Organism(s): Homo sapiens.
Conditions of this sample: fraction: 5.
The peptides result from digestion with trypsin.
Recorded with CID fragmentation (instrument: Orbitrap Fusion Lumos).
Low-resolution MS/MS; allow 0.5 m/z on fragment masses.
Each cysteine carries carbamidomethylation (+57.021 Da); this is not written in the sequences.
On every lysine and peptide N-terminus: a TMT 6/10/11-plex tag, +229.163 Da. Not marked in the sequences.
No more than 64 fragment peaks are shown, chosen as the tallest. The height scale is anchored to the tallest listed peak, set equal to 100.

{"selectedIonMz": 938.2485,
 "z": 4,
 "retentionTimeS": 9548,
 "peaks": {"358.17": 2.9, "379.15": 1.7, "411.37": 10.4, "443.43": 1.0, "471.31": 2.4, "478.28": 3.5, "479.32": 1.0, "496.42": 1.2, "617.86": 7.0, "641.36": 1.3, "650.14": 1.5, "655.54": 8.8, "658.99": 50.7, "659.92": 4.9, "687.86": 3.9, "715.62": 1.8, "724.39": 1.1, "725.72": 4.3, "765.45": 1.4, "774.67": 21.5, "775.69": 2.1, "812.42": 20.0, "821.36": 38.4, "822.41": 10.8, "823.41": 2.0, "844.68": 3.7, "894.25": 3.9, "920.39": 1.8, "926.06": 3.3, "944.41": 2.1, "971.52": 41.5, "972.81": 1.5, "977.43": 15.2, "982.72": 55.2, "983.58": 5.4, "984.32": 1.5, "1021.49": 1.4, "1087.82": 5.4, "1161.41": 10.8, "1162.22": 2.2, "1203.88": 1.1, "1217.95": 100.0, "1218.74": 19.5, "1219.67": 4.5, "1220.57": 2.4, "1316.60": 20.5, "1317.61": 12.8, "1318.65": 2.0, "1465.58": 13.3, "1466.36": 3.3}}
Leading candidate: AEDASKFELCQLLPLFLPPTTVPPECYR
Probability correct: 90%
Other candidates: nothing close
Modified residues: only the fixed ones
Formula: C166[13C]8H271N37[15N]2O48S2
Precursor error: +0.9 ppm
Intensity explained: 63%
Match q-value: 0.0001
From protein: Neurochondrin (NCDN, Q9UBB6)
Precursor neutral mass: 3748.965 Da
Residues whose order the peaks leave open: A1-L9, C10-L12, P14-L15, P18-T20, T21-V22, P23-R28
Peaks accounted for:
821.36  y6+
411.37  y6++
1021.49  y8+
1316.60  y11+
658.99  y11++
894.25  y15++
725.72  b9++
926.06  b12++
982.72  b13++
1087.82  b15++
1161.41  b16++
1217.95  b17++
1465.58  b22++
822.41  y6+ iso1
1317.61  y11+ iso1